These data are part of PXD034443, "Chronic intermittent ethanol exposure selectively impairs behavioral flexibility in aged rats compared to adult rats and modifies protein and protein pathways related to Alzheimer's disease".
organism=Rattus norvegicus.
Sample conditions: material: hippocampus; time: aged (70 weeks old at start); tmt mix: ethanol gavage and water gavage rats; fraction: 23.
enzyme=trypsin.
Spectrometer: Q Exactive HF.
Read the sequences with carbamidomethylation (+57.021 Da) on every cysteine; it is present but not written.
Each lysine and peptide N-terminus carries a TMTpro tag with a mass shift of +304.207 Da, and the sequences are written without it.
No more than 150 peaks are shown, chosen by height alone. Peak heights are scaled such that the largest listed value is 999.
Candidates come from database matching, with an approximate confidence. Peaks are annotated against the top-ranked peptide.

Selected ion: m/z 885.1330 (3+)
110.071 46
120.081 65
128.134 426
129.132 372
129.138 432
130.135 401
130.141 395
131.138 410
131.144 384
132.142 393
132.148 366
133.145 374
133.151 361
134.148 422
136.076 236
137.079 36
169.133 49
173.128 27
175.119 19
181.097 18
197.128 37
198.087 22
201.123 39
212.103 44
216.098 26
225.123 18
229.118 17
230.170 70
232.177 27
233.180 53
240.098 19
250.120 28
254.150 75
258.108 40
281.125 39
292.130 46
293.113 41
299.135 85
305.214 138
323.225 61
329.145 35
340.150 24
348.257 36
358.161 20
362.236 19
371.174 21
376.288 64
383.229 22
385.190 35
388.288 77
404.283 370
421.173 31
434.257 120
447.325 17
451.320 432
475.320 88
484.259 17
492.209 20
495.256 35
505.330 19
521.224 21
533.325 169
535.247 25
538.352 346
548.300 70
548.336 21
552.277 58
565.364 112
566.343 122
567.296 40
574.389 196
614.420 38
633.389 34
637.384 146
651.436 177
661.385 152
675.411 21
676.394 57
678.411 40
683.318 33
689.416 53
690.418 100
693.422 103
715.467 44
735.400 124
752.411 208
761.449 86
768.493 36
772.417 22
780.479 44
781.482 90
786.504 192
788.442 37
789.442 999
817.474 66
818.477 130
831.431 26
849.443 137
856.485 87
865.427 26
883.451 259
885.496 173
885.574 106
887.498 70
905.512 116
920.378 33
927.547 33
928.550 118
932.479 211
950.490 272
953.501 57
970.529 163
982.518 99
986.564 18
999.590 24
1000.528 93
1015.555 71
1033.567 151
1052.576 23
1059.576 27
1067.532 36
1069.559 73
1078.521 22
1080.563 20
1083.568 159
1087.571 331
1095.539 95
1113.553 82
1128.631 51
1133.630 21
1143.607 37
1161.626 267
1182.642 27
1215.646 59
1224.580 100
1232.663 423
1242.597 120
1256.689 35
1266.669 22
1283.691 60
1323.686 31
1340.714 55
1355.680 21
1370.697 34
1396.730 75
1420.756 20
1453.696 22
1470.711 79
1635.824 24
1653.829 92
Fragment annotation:
y1 +K	451.320
y2 +D	566.343
y3 +A	637.384
y4 +D	752.411
y5 +M	883.451
y6 +V	982.518
y7 +T	1083.568
y8 +V	1182.642
y10 +GM	1370.697
b1 +E	434.257
b2 +N	548.300
b3 +L	661.385
b4 +Q	789.442
b7 +PNS	1087.571
b9 +PV	1283.691
b10 +G	1340.714
y2-H2O	548.336
b4-NH3	772.417
b7-H2O	1069.559
b9-NH3	1266.669
b10-NH3	1323.686
a3	633.389
a4	761.449
a7	1059.576
PVG internal	254.150
PNS-H2O internal	281.125
PNS internal	299.135
PVGM internal	385.190
PVGMV internal	484.259
PNSPV internal	495.256
PNSPVG internal	552.277
whole tag	305.214
tag reporter	128.134
tag reporter	129.132
tag reporter	129.138
tag reporter	130.135
tag reporter	130.141
tag reporter	131.138
tag reporter	131.144
tag reporter	132.142
tag reporter	132.148
tag reporter	133.145
tag reporter	133.151
tag reporter	134.148
First choice: ENLQPNSPVGMVTVMDADK (confidence 0.99)
Chemical formula: C101[13C]14H191N25[15N]4O37S2; Precursor mass error: +0.9 ppm; Explained intensity: 53%; Cleavages seen: 15 of 18; Protein match: Protocadherin 7 (Pcdh7, A0A8I6AB03); Protein positions: 650-668; Measured neutral mass: 2652.377 Da; Residues the ladder does not order: P5-S7, P8-V9
Probably mixed in: GIVDQSQQAYQEAFEISK/3 at m/z 883.81, with b2 475.320, y2 538.352, b3 574.389, y3 651.436, b4 689.416, y4 780.479, b5 817.474, y5 927.547